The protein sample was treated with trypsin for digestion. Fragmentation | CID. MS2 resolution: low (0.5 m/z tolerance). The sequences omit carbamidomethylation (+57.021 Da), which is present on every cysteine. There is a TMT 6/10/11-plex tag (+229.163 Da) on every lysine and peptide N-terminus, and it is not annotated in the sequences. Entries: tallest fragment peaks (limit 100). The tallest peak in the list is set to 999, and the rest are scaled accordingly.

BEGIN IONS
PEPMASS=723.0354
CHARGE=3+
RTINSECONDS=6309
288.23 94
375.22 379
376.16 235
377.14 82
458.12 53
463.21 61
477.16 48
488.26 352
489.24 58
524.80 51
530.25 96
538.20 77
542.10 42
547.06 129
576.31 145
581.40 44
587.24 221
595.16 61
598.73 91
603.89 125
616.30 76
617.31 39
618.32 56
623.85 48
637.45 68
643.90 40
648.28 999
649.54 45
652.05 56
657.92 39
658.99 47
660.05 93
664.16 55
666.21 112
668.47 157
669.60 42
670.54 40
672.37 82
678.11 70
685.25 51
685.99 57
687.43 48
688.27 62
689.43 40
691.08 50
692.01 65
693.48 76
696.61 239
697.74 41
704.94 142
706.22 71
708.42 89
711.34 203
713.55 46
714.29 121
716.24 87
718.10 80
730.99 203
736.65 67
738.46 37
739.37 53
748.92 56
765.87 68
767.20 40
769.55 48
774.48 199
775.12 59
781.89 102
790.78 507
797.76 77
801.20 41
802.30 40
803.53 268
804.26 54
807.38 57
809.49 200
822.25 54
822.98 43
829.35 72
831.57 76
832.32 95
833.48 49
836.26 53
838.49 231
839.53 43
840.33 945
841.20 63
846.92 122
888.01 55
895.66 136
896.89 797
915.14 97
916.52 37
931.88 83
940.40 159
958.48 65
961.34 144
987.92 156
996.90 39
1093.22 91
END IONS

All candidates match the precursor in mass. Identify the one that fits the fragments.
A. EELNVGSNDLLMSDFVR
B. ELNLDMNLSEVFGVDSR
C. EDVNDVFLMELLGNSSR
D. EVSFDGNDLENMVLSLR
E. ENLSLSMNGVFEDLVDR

EVSFDGNDLENMVLSLR, listed as D. The b and y ion matches total 3 for A, 1 for B, 4 for C, 15 for D and 4 for E.

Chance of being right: 99%
Peak labels: 288.23 [y2], 375.22 [y3], 458.12 [b2], 488.26 [y4], 489.24 [y4 iso1], 547.06 [b8 2+], 587.24 [y5], 603.89 [b9 2+], 668.47 [b10 2+], 716.24 [b11-H2O 2+], 718.10 [y6], 781.89 [b12-H2O 2+], 790.78 [b12 2+], 807.38 [b5], 832.32 [y7], 833.48 [y7 iso1], 840.33 [b13 2+], 896.89 [b14 2+], 940.40 [b15 2+], 961.34 [y8 or b7-NH3], 987.92 [b16-H2O 2+], 1093.22 [b8]